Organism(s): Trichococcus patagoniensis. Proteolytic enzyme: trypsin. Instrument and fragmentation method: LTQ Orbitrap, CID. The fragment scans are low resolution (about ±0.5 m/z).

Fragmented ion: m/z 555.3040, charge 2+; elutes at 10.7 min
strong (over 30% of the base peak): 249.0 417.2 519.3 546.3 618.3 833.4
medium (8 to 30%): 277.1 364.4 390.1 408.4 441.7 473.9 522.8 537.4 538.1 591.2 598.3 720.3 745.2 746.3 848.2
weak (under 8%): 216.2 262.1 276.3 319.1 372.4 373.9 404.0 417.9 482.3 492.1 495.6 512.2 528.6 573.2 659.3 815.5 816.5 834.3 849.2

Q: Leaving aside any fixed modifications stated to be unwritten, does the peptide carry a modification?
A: No, nothing to report.

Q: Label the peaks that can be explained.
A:
* 262.1 = y2
* 390.1 = y3 or b3-H2O
* 473.9 = y7^2
* 720.3 = b5
* 848.2 = b6
* 849.2 = b6 iso1

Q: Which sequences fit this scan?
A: YPFRRQSR
Match confidence: 99%
Runners-up: none in contention

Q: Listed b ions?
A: b5 and b6.

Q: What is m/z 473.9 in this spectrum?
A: m/z 473.9 is labelled y7^2, which refers to the last 7 residues (PFRRQSR), charge 2+.

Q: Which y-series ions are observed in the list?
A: y2 and y7.